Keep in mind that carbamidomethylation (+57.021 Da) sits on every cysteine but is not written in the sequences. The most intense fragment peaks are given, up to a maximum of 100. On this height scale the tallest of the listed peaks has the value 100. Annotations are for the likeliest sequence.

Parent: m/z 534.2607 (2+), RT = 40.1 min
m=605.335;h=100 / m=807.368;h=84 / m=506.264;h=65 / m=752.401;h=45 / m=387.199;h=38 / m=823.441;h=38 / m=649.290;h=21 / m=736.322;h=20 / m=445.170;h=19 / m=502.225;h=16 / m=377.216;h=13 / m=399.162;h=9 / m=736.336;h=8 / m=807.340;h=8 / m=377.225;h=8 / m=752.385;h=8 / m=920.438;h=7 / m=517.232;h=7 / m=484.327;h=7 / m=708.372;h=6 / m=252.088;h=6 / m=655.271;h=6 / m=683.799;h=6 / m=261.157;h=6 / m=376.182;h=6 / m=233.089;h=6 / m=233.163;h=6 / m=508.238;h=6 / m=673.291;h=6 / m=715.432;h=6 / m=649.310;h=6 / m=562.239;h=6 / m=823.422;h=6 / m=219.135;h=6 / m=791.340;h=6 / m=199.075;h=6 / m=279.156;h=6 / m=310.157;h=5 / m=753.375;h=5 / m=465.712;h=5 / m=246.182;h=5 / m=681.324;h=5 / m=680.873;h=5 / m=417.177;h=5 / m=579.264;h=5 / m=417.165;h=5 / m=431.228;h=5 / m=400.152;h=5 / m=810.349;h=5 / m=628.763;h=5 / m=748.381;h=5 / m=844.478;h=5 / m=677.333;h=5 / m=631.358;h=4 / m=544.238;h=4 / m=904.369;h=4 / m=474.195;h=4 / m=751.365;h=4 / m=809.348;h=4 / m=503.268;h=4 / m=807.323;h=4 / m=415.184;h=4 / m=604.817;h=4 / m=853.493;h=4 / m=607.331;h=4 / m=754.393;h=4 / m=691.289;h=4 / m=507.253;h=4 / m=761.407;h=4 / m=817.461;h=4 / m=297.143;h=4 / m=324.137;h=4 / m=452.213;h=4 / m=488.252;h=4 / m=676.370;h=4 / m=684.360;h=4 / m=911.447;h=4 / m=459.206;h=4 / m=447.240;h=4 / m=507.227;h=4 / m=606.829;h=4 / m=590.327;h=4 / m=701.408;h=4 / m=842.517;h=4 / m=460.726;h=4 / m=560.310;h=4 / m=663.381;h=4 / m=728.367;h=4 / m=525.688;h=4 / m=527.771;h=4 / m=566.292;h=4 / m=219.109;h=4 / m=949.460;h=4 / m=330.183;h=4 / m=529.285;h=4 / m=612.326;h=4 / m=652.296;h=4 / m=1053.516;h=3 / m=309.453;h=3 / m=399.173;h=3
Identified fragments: y7+ = 807.368 | y3+ = 387.199 | y5+ = 649.290 | y6+ = 736.322 | y4+ = 502.225 | y8+ = 920.438 | b2+ = 261.157 | a2+ = 233.163 | b6+ = 681.324 | y8-NH3++ = 452.213 | y8++ = 460.726 | b5+ = 566.292
Peptide matches:
- FLASFDPDR - 99%
Monoisotopic mass: 1066.5084 Da
Error: -1.4 ppm
Matched intensity: 24%
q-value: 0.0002
Source protein: Small ribosomal subunit protein uS2 (rps2, A0ABY6I038)
Species: Candidatus Lokiarchaeum
Neutral mass: 1066.507 Da
Order taken from the database: P7-R9

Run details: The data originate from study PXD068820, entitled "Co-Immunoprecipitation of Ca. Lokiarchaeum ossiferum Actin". Organism of origin: Candidatus Lokiarchaeum ossiferum. The study asks which proteins interact with the archaeal actin homologue (Lokiactin) in the Asgard archaeon Candidatus Lokiarchaeum ossiferum, as part of work on actin-dependent protrusion dynamics and crawling motility. Formaldehyde-crosslinked enrichment cultures were lysed, and Lokiactin complexes were immunoprecipitated with an anti-Lokiactin antibody, with IgG beads as the negative control, in replicate pull-downs. Recorded for this sample: material: formaldehyde-crosslinked cell lysate; treatment: IgG beads (control); extract: immunoprecipitation, on-bead digest. The proteins underwent trypsin digestion. MS instrument: timsTOF HT.